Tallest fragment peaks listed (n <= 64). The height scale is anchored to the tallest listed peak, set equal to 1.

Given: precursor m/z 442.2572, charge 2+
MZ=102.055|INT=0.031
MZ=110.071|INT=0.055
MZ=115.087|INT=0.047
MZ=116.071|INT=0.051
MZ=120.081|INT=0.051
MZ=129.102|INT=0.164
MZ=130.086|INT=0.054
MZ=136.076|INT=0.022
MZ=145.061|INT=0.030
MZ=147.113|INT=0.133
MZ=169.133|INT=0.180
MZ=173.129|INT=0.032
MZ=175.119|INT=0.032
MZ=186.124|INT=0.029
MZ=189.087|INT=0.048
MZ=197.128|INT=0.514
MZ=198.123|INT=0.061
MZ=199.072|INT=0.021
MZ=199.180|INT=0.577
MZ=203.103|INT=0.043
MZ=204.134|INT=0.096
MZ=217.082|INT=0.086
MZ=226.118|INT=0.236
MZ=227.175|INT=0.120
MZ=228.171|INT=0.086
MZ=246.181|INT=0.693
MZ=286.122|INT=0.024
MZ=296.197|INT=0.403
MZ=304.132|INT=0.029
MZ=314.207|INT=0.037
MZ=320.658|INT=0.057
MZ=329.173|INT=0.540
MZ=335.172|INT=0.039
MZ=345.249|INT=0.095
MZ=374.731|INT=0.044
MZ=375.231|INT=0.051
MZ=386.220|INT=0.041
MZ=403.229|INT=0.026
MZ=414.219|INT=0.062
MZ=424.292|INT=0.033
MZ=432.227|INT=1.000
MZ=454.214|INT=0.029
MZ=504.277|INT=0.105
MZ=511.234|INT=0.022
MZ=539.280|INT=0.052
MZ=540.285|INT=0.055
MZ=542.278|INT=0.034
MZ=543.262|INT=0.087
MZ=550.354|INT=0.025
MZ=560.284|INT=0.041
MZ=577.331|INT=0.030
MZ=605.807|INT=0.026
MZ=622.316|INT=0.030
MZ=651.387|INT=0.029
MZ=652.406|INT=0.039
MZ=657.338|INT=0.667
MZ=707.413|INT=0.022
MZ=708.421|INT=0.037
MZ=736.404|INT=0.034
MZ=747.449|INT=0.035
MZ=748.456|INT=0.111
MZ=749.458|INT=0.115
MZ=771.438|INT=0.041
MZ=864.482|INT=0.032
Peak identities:
147.113 y1
204.134 y2
335.172 y3
432.227 y4
560.284 y5
657.338 y6
329.173 y6 2+
227.175 b2
129.102 y1-H2O
130.086 y1-NH3
186.124 y2-H2O
414.219 y4-H2O
543.262 y5-NH3
320.658 y6-NH3 2+
199.180 a2
198.123 PQ-CO internal
226.118 PQ internal
286.122 PMG internal
454.214 PQPM internal
511.234 PQPMG internal
What it could be: {"LLPQPMGK": "secure"}
Mods: none
Chemical formula: C40H70N10O10S
Calculated monoisotopic mass: 882.4997 Da
Mass error: +0.2 ppm
Matched intensity: 53%
Cleavages seen: 6 of 7
From protein: Oligopeptide/dipeptide ABC transporter, ATPase subunit (Amuc_1852, B2UN55)
Protein positions: 58-65
Species: Akkermansia muciniphila
Observed mass: 882.500 Da
Stretches of unproven order: none

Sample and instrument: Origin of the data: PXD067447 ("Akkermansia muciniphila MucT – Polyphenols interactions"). The specimen is from Akkermansia muciniphila ATCC BAA-835. Experimental condition: strain: MucT (ATCC BAA-835); material: cells; medium: basal medium; treatment: vehicle control; time: 21 h. The sample was digested using trypsin. Mass spectrometer Orbitrap Exploris 480, fragmentation HCD.